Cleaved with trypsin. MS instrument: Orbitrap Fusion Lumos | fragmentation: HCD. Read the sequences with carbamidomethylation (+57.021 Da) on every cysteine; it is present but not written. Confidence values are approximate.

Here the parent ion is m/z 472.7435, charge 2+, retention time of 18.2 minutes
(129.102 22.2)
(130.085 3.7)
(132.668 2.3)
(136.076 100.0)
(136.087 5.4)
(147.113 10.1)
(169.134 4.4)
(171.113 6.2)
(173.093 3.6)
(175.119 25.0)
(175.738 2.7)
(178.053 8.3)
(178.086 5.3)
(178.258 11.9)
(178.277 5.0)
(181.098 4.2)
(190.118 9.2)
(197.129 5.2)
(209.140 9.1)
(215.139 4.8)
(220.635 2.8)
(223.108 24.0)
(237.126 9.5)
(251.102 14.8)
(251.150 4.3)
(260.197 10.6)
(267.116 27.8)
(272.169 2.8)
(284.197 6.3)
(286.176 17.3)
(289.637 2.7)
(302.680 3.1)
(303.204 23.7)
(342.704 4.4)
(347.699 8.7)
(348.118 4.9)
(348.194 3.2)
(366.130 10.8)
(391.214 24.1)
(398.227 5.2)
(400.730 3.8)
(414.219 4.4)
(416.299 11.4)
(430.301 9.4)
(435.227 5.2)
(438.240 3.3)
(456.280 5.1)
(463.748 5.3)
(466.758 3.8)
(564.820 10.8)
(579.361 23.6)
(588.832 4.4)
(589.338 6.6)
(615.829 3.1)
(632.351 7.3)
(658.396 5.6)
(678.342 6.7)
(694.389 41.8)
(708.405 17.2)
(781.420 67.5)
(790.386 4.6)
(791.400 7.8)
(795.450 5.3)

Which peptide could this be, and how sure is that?
YSDYLKR (confident)

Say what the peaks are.
136.076 -> immonium Y; 781.420 -> y6; 694.389 -> y5; 175.119 -> y1; 391.214 -> y6^2; 223.108 -> a2; 579.361 -> y4; 251.102 -> b2; 416.299 -> y3; 366.130 -> b3; 347.699 -> y5^2; 348.118 -> b3-H2O

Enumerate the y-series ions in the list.
y1, y3, y4, y5 and y6.

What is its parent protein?
17-beta-hydroxysteroid dehydrogenase type 3 (Hsd17b3, P70385), residues 294 to 300.

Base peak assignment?
The ion immonium Y accounts for m/z 136.076: the immonium ion of tyrosine.